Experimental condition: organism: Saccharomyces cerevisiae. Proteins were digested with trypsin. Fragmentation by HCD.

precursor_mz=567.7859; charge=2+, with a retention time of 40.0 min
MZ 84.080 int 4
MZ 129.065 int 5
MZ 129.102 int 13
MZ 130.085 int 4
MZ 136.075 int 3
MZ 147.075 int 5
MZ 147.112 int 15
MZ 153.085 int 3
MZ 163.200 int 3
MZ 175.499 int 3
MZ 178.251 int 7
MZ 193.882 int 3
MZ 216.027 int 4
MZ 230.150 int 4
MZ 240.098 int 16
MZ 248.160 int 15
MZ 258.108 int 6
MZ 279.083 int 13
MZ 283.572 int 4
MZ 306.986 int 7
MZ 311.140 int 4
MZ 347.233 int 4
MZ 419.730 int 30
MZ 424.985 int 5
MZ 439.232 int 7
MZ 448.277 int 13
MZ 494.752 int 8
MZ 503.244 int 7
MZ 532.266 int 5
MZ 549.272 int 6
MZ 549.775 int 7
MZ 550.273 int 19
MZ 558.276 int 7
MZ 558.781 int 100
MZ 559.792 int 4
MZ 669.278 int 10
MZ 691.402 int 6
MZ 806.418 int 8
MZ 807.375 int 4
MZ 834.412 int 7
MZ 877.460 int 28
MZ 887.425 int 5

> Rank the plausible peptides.
EQADKDTVTK, confident

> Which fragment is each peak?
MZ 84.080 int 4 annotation immonium K-NH3
MZ 129.065 int 5 annotation unknown
MZ 129.102 int 13 annotation y1-H2O
MZ 130.085 int 4 annotation y1-NH3
MZ 136.075 int 3 annotation unknown
MZ 147.075 int 5 annotation unknown
MZ 147.112 int 15 annotation y1
MZ 153.085 int 3 annotation unknown
MZ 163.200 int 3 annotation unknown
MZ 175.499 int 3 annotation unknown
MZ 178.251 int 7 annotation unknown
MZ 193.882 int 3 annotation unknown
MZ 216.027 int 4 annotation unknown
MZ 230.150 int 4 annotation y2-H2O
MZ 240.098 int 16 annotation b2-H2O
MZ 248.160 int 15 annotation y2
MZ 258.108 int 6 annotation b2
MZ 279.083 int 13 annotation unknown
MZ 283.572 int 4 annotation unknown
MZ 306.986 int 7 annotation unknown
MZ 311.140 int 4 annotation b3-H2O
MZ 347.233 int 4 annotation y3
MZ 419.730 int 30 annotation unknown
MZ 424.985 int 5 annotation unknown
MZ 439.232 int 7 annotation y8 2+
MZ 448.277 int 13 annotation y4
MZ 494.752 int 8 annotation y9-NH3 2+
MZ 503.244 int 7 annotation unknown
MZ 532.266 int 5 annotation unknown
MZ 549.272 int 6 annotation unknown
MZ 549.775 int 7 annotation unknown
MZ 550.273 int 19 annotation unknown
MZ 558.276 int 7 annotation unknown
MZ 558.781 int 100 annotation p-H2O 2+
MZ 559.792 int 4 annotation unknown
MZ 669.278 int 10 annotation b6-H2O
MZ 691.402 int 6 annotation y6
MZ 806.418 int 8 annotation y7
MZ 807.375 int 4 annotation unknown
MZ 834.412 int 7 annotation unknown
MZ 877.460 int 28 annotation y8
MZ 887.425 int 5 annotation b8

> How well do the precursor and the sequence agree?
Calculation gives m/z 567.7855, hence an error of +0.7 ppm.